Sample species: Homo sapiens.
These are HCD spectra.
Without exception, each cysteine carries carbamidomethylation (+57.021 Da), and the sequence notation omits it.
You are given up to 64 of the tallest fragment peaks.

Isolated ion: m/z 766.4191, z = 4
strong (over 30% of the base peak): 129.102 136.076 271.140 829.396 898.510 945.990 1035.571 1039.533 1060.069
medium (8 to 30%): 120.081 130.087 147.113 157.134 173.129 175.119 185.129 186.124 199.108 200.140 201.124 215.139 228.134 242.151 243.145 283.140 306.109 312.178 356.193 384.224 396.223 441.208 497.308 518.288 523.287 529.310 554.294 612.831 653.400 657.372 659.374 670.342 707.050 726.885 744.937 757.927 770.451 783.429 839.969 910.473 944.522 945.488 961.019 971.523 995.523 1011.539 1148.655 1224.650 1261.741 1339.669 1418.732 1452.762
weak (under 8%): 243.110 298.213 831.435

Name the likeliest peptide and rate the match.
ALLQNLYQPTGGQLLLDGKPLPQYEHR - 99%

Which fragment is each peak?
136.076 Imm-Y
157.134 a(2)
175.119 y(1)
185.129 b(2)
186.124 internal GK
199.108 internal PT
200.140 internal NL-CO
228.134 internal NL
242.151 internal LQ
243.110 internal QN
298.213 b(3)
312.178 y(2)
356.193 internal LQN
441.208 internal PTGGQ
523.287 b(5)-NH3
554.294 internal PTGGQL
612.831 y(10)++
653.400 b(6)
670.342 y(11)++
707.050 y(19)+++
726.885 y(12)++
783.429 y(13)++
829.396 y(6)
839.969 y(14)++
944.522 b(8)
961.019 y(17)++
1011.539 y(18)++
1039.533 y(8)
1060.069 y(19)++
1224.650 y(10)
1339.669 y(11)
1452.762 y(12)